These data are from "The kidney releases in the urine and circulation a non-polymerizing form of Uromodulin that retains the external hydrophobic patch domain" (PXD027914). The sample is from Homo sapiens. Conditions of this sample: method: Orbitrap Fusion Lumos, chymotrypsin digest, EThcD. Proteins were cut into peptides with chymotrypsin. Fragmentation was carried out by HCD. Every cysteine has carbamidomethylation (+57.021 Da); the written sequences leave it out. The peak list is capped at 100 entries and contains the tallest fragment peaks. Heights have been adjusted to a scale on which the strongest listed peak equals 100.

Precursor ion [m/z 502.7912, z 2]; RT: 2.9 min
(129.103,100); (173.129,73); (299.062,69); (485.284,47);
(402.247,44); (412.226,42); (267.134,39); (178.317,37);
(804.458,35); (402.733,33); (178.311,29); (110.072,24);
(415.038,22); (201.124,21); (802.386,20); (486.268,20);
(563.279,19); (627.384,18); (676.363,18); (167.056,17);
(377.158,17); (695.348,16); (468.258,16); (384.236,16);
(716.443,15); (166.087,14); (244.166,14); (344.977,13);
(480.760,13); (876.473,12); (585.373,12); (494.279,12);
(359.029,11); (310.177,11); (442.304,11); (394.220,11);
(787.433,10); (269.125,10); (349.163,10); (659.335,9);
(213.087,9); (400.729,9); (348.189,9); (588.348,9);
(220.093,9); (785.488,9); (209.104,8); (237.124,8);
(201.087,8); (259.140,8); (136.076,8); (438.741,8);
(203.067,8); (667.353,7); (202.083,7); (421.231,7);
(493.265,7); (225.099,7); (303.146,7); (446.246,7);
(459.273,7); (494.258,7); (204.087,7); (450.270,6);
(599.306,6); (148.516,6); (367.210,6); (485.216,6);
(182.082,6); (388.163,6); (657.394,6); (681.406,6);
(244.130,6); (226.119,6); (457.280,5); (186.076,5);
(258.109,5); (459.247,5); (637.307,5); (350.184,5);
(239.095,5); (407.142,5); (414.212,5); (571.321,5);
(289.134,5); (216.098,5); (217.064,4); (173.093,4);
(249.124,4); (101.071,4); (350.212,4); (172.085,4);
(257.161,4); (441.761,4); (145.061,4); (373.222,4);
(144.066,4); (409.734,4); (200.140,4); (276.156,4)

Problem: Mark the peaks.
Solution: 173.129 a2; 804.458 y7; 402.733 y7++; 201.124 b2; 563.279 y5; 676.363 y6; 494.279 parent-NH3++; 442.304 b4; 394.220 y7-NH3++; 787.433 y7-NH3; 659.335 y6-NH3; 348.189 y3; 220.093 y2; 785.488 b7; 203.067 y2-NH3; 202.083 y2-H2O; 450.270 b8++; 657.394 b6; 457.280 int KISQ; 101.071 imm. Q; 441.761 b8-NH3++

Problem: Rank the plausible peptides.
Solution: {"TVKISQKNS": "high, 99%"}

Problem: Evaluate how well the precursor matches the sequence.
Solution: The calculated m/z equals 502.7904; accordingly, the error equals +1.6 ppm.

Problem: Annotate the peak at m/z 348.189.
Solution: Peak at m/z 348.189, assigned y3: the last 3 residues (KNS), charge 1+.

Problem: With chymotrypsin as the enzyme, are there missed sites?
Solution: It has none.